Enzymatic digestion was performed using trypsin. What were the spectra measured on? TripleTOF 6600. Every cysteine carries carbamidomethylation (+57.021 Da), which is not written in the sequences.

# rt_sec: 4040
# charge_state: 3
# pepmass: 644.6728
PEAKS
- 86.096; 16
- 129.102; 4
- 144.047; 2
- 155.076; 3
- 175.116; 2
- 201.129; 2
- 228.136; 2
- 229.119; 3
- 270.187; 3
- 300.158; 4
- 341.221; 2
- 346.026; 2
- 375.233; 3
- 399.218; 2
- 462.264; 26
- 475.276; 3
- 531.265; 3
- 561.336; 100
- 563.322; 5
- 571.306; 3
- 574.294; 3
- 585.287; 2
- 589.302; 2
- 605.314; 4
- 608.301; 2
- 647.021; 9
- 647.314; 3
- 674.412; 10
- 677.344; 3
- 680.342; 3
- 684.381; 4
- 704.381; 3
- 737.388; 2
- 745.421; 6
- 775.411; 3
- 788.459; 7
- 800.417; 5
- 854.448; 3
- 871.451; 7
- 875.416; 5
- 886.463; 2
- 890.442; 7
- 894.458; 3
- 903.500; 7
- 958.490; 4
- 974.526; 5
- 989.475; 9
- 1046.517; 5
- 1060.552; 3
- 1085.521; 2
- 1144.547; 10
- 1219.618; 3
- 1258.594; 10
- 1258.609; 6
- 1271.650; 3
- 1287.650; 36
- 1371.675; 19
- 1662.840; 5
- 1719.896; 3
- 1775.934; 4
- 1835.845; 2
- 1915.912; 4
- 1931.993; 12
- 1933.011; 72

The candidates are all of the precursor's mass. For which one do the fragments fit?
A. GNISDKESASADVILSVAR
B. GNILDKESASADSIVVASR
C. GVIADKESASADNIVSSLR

(C)
Matches (b and y ions) = 1 for A, 2 for B and 18 for C.

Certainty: near certain
Annotated peaks:
m/z 86.096: imm L/I
m/z 129.102: a2
m/z 175.116: y1
m/z 228.136: internal NI
m/z 341.221: b4
m/z 375.233: y3
m/z 462.264: y4
m/z 561.336: y5
m/z 674.412: y6
m/z 677.344: b14-18^2
m/z 788.459: y7
m/z 800.417: b8
m/z 871.451: b9
m/z 886.463: y8-17
m/z 903.500: y8
m/z 958.490: b10
m/z 974.526: y9
m/z 1144.547: b12
m/z 1219.618: y12
m/z 1258.594: b13
m/z 1371.675: b14
m/z 1662.840: y16
m/z 1775.934: y17
m/z 1931.993: precursor
Apparently also in the isolation window: DLAVDAVGLCAGK/2 at m/z 644.83, with b2 229.119, b3 300.158, b6 585.287, y8 775.411, y9 890.442, y11 1060.552